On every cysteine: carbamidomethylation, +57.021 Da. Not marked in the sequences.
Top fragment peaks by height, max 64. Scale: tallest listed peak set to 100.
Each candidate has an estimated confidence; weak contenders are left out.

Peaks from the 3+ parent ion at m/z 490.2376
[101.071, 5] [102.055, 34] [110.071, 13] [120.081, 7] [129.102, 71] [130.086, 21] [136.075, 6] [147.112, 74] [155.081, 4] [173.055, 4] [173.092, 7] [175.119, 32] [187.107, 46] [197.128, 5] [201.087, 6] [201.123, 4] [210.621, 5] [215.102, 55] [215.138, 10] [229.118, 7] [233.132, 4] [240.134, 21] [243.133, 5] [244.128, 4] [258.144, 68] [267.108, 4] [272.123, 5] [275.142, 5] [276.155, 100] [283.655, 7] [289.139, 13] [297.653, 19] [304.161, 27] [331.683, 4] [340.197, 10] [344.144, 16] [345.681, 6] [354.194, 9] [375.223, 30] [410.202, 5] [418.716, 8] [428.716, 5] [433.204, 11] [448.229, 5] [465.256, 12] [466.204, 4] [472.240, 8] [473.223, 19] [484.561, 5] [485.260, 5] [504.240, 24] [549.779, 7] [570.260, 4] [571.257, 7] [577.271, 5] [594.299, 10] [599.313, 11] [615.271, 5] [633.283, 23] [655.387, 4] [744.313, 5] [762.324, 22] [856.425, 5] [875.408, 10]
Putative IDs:
- KAQHELEEAEER (prob. 99%)
Modifications: none | Formula: C60H97N19O24 | Mass error: -3.0 ppm | Explained intensity: 32% | Cleavages seen: 9 of 11 | From protein: Myosin-3 (MYH3, P11055) | Precursor neutral mass: 1467.691 Da
Annotation:
175.119: y_1
304.161: y_2
433.204: y_3
504.240: y_4
633.283: y_5
762.324: y_6
875.408: y_7
571.257: y_9++
465.256: b_4
233.132: b_4++
594.299: b_5
297.653: b_5++
354.194: b_6++
418.716: b_7++
615.271: y_5-H2O
744.313: y_6-H2O
448.229: b_4-NH3
577.271: b_5-NH3
289.139: b_5-NH3++
345.681: b_6-NH3++
410.202: b_7-NH3++
484.561: precursor-NH3+++
466.204: AQHE internal
101.071: immonium Q
102.055: immonium E
110.071: immonium H

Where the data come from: Taxonomy: Homo sapiens. Recorded for this sample: method: strong cation exchange fractionation; extract: strong cation exchange peptide fraction; fraction: SCX fraction 5. Digest: trypsin. Fragmentation | HCD.